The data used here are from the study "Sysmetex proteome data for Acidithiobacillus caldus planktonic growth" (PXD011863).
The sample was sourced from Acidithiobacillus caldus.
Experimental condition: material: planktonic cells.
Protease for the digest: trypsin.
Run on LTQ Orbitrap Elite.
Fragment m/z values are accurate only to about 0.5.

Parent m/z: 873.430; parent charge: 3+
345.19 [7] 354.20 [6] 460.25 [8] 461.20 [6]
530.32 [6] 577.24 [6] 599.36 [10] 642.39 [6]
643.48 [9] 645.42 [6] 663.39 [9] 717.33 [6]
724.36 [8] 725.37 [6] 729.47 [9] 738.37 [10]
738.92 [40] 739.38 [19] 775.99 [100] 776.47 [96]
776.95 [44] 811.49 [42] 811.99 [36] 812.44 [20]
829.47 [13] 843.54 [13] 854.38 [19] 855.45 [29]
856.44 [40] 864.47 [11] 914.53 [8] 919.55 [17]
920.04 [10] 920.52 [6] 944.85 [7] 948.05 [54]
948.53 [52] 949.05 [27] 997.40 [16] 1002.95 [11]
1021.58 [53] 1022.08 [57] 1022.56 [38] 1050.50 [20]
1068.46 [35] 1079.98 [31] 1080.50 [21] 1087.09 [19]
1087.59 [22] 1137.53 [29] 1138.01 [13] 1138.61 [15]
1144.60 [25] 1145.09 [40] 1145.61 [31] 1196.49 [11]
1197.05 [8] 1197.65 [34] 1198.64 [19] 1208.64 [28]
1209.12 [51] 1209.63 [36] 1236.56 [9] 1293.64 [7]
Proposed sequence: AMGADMFGCLAPQKPGEAEAIAAAGLK
Confidence: 99%
Other possibilities: nothing close
PTMs: none | Elemental formula: C113H184N30O35S3 | Calculated mass: 2617.2703 Da | Matched intensity: 40% | Order not fixed by the main ion series: A1-M2, G3-A4, C9-L10, P12-Q13, P15-E17, E19-A20, A23-L26
Identified fragments:
| m/z | ion |
|---|---|
| 530.32 | y6 |
| 577.24 | b6 |
| 599.36 | y13^2+ |
| 643.48 | y7 |
| 663.39 | y14^2+ |
| 724.36 | b7 |
| 775.99 | y16^2+ |
| 811.49 | y17^2+ |
| 843.54 | y9 |
| 914.53 | y10 |
| 919.55 | y19^2+ |
| 948.05 | y20^2+ |
| 997.40 | b10 |
| 1021.58 | y21^2+ |
| 1050.50 | b11-18 |
| 1068.46 | b11 |
| 1080.50 | b22^2+ |
| 1087.09 | y22^2+ |
| 1137.53 | a12 |
| 1144.60 | y23^2+ |
| 1197.65 | y13 |
| 1198.64 | y13 13C |
| 1208.64 | y25^2+ |
| 1236.56 | b26^2+ |
| 1293.64 | b13 |